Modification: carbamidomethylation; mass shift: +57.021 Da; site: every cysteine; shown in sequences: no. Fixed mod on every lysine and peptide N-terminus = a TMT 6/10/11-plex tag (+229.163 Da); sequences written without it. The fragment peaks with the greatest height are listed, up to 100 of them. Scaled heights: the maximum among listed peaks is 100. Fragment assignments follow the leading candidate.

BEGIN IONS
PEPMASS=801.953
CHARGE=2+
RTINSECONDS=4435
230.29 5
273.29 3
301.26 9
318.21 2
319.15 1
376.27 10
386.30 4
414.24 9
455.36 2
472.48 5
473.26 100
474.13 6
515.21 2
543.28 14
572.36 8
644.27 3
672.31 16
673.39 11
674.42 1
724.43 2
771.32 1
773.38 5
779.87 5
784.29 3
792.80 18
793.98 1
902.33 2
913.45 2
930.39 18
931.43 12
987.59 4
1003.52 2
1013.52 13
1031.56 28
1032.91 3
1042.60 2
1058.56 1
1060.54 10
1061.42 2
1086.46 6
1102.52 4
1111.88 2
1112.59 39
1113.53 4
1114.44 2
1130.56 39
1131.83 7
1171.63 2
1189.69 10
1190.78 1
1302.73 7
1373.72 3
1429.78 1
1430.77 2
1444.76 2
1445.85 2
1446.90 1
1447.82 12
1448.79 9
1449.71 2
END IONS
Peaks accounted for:
376.27,y1 +K
473.26,y2 +P
572.36,y3 +V
673.39,y4 +T
1060.54,y7 +EEE
1189.69,y8 +E
1302.73,y9 +I
301.26,b1 +A
414.24,b2 +I
543.28,b3 +E
672.31,b4 +E
930.39,b6 +EE
1031.56,b7 +T
1130.56,b8 +V
1171.63,y8-H2O
1013.52,b7-H2O
1112.59,b8-H2O
273.29,a1
386.30,a2
515.21,a3
644.27,a4
773.38,a5
1102.52,a8
792.80,precursor-H2O++
474.13,y2 isotope
674.42,y4 isotope
1061.42,y7 isotope
1190.78,y8 isotope
Top hit: AIEEEETVPK - 0.99
Mods: only the fixed ones; Chemical formula: C65[13C]8H121N13[15N]2O24; Explained intensity: 78%; Bond coverage: 8 of 9; Source protein: Sm protein F (PAPYR_9270, A0ABQ8U8R7); Taxon: Paratrimastix pyriformis; Measured neutral mass: 1601.891 Da; Order taken from the database: none

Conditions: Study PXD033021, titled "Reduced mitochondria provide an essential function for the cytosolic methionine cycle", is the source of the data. Sample from Paratrimastix pyriformis. Sample conditions: material: cells; tmt channels: differential centrifugation subcellular fractions (LOPIT). Proteins were proteolysed with trypsin. Peptides were fragmented with CID and the spectra were recorded on Orbitrap Fusion. Expect fragment mass errors of up to 0.5 m/z.